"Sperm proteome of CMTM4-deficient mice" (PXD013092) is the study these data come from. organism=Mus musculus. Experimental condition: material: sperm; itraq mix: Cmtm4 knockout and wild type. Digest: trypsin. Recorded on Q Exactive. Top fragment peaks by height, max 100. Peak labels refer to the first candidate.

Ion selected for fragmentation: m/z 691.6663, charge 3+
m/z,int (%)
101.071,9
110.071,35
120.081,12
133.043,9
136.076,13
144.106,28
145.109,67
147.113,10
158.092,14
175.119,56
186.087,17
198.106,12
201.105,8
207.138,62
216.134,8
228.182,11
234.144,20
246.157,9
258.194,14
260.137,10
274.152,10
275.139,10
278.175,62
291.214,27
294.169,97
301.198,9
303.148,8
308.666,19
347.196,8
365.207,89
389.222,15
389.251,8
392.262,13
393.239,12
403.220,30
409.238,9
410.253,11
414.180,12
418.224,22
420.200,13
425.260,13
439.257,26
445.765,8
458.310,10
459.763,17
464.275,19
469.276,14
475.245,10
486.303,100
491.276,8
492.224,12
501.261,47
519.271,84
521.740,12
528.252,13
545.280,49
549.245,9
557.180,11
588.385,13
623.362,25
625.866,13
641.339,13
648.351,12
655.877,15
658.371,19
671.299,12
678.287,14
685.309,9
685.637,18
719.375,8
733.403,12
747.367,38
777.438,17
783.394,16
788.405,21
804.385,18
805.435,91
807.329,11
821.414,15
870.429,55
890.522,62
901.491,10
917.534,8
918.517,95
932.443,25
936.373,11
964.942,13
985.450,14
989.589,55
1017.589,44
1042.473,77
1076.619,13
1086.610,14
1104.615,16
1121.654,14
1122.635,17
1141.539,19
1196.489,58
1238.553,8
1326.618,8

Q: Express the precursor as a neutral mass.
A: Computed: 2071.977 Da. Method: (m/z − 1.00728) × 3.

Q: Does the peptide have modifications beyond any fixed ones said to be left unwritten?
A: Yes. Mods: an iTRAQ 4-plex tag on the N-terminus, carbamidomethylation on C2 and carbamidomethylation on C12.

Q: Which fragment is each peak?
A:
ion	m/z
y1	175.119
y3	389.251
y4	486.303
y5	623.362
y6	783.394
y7	870.429
y8	985.450
y9	1042.473
y9(2+)	521.740
y10	1141.539
y12	1326.618
b1	258.194
b2	418.224
b3	519.271
b5	747.367
b6	804.385
b7	932.443
y1-NH3	158.092
y4-NH3	469.276
b3-H2O	501.261
a3	491.276
internal PMGQ	414.180
immonium Q	101.071
immonium H	110.071
immonium C(cam)	133.043
whole tag	145.109

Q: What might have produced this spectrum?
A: [iTRAQ4plex]-IC[Carbamidomethyl]TPMGQVGDSC[Carbamidomethyl]HPLTR, probability 0.99

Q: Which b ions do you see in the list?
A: b1, b2, b3, b5, b6 and b7.

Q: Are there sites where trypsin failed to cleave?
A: Missed sites: 0.

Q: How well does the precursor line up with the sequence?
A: Referenced to the computed m/z of 691.6647, the error is +2.3 ppm.